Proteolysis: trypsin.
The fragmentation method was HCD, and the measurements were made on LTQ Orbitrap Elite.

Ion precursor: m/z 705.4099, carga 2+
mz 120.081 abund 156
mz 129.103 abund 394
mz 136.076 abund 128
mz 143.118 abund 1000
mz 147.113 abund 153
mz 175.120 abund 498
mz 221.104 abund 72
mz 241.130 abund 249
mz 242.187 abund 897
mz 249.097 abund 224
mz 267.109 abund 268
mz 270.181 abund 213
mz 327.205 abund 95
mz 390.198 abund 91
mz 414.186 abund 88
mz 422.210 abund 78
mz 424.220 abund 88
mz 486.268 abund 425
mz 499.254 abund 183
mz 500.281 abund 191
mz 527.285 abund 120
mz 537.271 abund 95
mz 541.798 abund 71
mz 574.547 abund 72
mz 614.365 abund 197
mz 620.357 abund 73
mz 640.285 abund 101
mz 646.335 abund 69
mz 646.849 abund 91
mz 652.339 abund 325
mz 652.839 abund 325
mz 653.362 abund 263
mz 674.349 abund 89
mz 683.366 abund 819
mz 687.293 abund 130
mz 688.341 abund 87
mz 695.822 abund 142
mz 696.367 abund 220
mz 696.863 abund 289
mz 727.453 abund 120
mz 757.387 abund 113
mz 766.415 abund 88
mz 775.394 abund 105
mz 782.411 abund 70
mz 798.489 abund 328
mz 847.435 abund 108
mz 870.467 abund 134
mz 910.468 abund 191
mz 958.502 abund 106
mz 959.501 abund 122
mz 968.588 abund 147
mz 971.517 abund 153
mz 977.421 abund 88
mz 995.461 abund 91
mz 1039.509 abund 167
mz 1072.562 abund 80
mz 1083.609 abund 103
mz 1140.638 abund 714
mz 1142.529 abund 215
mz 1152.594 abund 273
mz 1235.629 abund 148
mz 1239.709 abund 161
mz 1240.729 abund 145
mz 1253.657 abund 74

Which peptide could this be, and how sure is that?
[Carbamidomethyl]-IVGDGIAIKPAGNK
Confidence in the match: 85%

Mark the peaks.
mz,ion
143.12,a1
242.19,a2
683.37,b7
1140.64,y12
486.27,y5
129.10,y1-H2O
798.49,y8
270.18,b2
614.37,y6
499.25,b5
1239.71,y13
147.11,y1
968.59,y10
727.45,y7
1083.61,y11
327.21,b3
424.22,b4-H2O
620.36,y13²⁺

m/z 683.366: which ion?
Ion: b7. m/z: 683.366. Corresponds to the first 7 residues (IVGDGIA), charge 1+.

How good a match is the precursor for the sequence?
The theoretical value, m/z 705.4092, yields a relative error of +1.0 ppm.